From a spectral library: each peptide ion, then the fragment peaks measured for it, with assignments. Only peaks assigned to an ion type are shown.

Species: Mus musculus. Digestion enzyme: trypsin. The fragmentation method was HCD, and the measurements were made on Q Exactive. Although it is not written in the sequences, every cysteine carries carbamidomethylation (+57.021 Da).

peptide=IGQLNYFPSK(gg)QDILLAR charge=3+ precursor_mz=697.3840
171.11 ... 10.3 <b2>
175.12 ... 16.0 <y1>
186.09 ... 16.4 <internal GQ>
228.13 ... 15.1 <internal LN>
246.16 ... 15.3 <y2>
250.12 ... 11.7 <internal NY-28>
271.18 ... 7.1 <a3>
278.11 ... 13.3 <internal NY>
299.17 ... 36.3 <b3>
359.24 ... 16.4 <y3>
391.20 ... 17.1 <internal LNY>
409.22 ... 4.0 <internal PSK(gg)-18>
425.18 ... 12.6 <internal NYF>
427.23 ... 9.2 <internal PSK(gg)>
472.32 ... 29.5 <y4>
535.82 ... 8.8 <y8^2>
555.29 ... 9.5 <internal PSK(gg)Q>
579.34 ... 3.8 <y9^2>
585.41 ... 26.3 <y5>
618.86 ... 7.6 <y10-18^2>
619.35 ... 9.3 <y10-17^2>
627.86 ... 100.0 <y10^2>
670.32 ... 7.5 <internal PSK(gg)QD>
700.44 ... 39.7 <y6>
701.40 ... 34.8 <y11^2>
828.49 ... 43.0 <y7>
836.42 ... 6.6 <b7>
839.95 ... 6.1 <y13^2>
896.50 ... 8.4 <y14^2>
1070.63 ... 7.8 <y8>
1157.65 ... 14.8 <y9>
1254.72 ... 80.6 <y10>
1401.79 ... 15.0 <y11>
Estimated probability: 99%

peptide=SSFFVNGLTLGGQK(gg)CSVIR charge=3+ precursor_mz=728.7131
172.07 ... 8.7 <internal NG>
175.07 ... 10.4 <b2>
175.12 ... 17.2 <y1>
219.15 ... 11.1 <internal FV-28>
247.14 ... 7.8 <internal FV>
267.15 ... 30.6 <internal FF-28>
271.14 ... 9.3 <internal VNG>
272.16 ... 5.9 <internal GLT>
285.16 ... 15.1 <internal NGL>
288.20 ... 9.3 <y2>
295.14 ... 21.1 <internal FF>
304.13 ... 61.9 <b3-18>
322.14 ... 28.7 <b3>
386.20 ... 8.7 <internal NGLT>
441.21 ... 10.7 <a4>
469.21 ... 13.5 <b4>
474.30 ... 10.6 <y4>
531.28 ... 8.0 <y8^2>
559.79 ... 15.4 <y9^2>
616.33 ... 13.3 <y10^2>
634.33 ... 25.0 <y5>
666.86 ... 19.6 <y11^2>
723.40 ... 6.2 <y12^2>
751.91 ... 15.4 <y13^2>
799.93 ... 6.4 <y14-18^2>
800.42 ... 8.5 <y14-17^2>
808.93 ... 22.3 <y14^2>
849.95 ... 6.4 <y15-17^2>
858.47 ... 16.7 <y15^2>
876.47 ... 21.8 <y6>
932.00 ... 8.1 <y16^2>
1004.54 ... 11.4 <y7>
1061.55 ... 29.1 <y8>
1118.57 ... 100.0 <y9>
1231.66 ... 38.7 <y10>
1332.70 ... 46.7 <y11>
Estimated probability: 99%

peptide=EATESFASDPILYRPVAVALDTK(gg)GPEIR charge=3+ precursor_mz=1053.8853
231.10 ... 10.1 <internal TE>
284.12 ... 14.2 <b3-18>
288.20 ... 7.8 <y2>
300.12 ... 2.5 <internal SDP>
302.13 ... 8.7 <b3>
318.13 ... 6.9 <internal TES>
413.17 ... 9.3 <b4-18>
431.18 ... 3.2 <b4>
500.20 ... 10.5 <b5-18>
571.32 ... 7.6 <y5>
647.26 ... 7.5 <b6-18>
868.49 ... 7.2 <y15^2>
914.51 ... 16.2 <y7>
938.37 ... 3.2 <b9>
950.03 ... 3.0 <y16^2>
1006.56 ... 9.3 <y17^2>
1029.52 ... 7.4 <y8>
1111.64 ... 100.0 <y19^2>
1169.16 ... 14.9 <y20^2>
1212.67 ... 45.2 <y21^2>
1213.65 ... 32.1 <y10>
1248.19 ... 53.0 <y22^2>
1321.72 ... 33.3 <y23^2>
1365.24 ... 41.5 <y24^2>
1429.76 ... 10.3 <y25^2>
1579.88 ... 3.9 <y14>
Estimated probability: 99%

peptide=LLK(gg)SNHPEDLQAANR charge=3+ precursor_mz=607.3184
175.12 ... 8.9 <y1>
199.11 ... 3.3 <internal PE-28>
199.18 ... 55.6 <a2>
227.10 ... 4.2 <internal PE>
227.17 ... 10.7 <b2>
271.14 ... 3.4 <internal QAA>
321.13 ... 6.9 <internal SNH-18>
339.14 ... 3.2 <internal SNH>
342.13 ... 11.3 <internal PED>
360.20 ... 8.5 <y3>
431.24 ... 23.5 <y4>
469.31 ... 10.5 <b3>
507.25 ... 29.7 <y9^2>
559.30 ... 14.6 <y5>
569.62 ... 15.8 <y14^3>
575.78 ... 12.3 <y10^2>
581.28 ... 10.4 <internal K(gg)SNH>
632.80 ... 3.8 <y11^2>
667.81 ... 3.0 <y12-17^2>
668.31 ... 3.7 <y12-17^2+i>
672.37 ... 18.4 <y6>
676.32 ... 26.6 <y12^2>
787.41 ... 10.5 <y7>
797.39 ... 100.0 <y13^2>
807.44 ... 8.1 <b6>
853.93 ... 29.2 <y14^2>
916.45 ... 6.7 <y8>
1013.50 ... 58.0 <y9>
1150.56 ... 3.3 <y10>
1351.64 ... 3.2 <y12>
Estimated probability: 99%